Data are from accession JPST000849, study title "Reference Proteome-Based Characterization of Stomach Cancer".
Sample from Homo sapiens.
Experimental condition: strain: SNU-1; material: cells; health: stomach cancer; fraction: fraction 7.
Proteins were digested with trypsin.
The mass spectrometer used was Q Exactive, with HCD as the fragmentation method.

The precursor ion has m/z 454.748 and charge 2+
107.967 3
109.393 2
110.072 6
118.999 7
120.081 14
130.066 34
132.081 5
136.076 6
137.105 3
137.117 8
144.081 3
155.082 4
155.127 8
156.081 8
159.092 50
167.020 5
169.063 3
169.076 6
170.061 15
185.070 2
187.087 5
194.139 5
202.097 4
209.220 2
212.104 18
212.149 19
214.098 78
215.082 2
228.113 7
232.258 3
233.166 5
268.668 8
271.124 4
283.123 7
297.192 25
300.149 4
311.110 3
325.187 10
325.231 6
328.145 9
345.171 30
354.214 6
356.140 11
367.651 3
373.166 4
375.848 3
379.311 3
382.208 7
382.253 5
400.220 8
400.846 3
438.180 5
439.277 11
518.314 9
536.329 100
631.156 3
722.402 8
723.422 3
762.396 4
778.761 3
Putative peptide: WWPGGLGK(+8.01) [firm, 99%]
Modifications: a heavy SILAC label on K8
Share of listed intensity explained: 46%
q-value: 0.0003
From protein: Peroxisomal acyl-coenzyme A oxidase 1 (ACOX1, Q15067)
Protein positions: 175-182
Observed mass: 907.481 Da
Stretches of unproven order: none
What each peak is:
107.967 3 "none"
109.393 2 "none"
110.072 6 "none"
118.999 7 "none"
120.081 14 "none"
130.066 34 "none"
132.081 5 "none"
136.076 6 "none"
137.105 3 "none"
137.117 8 "y1-H2O"
144.081 3 "none"
155.082 4 "none"
155.127 8 "y1"
156.081 8 "none"
159.092 50 "W immonium"
167.020 5 "none"
169.063 3 "none"
169.076 6 "none"
170.061 15 "none"
185.070 2 "none"
187.087 5 "none"
194.139 5 "y2-H2O"
202.097 4 "none"
209.220 2 "none"
212.104 18 "internal PGG"
212.149 19 "y2"
214.098 78 "none"
215.082 2 "none"
228.113 7 "none"
232.258 3 "none"
233.166 5 "none"
268.668 8 "y6++"
271.124 4 "none"
283.123 7 "none"
297.192 25 "none"
300.149 4 "none"
311.110 3 "none"
325.187 10 "internal PGGL"
325.231 6 "y3"
328.145 9 "none"
345.171 30 "a2"
354.214 6 "none"
356.140 11 "none"
367.651 3 "none"
373.166 4 "b2"
375.848 3 "none"
379.311 3 "none"
382.208 7 "internal PGGLG"
382.253 5 "y4"
400.220 8 "none"
400.846 3 "none"
438.180 5 "none"
439.277 11 "y5"
518.314 9 "none"
536.329 100 "y6"
631.156 3 "none"
722.402 8 "y7"
723.422 3 "none"
762.396 4 "none"
778.761 3 "none"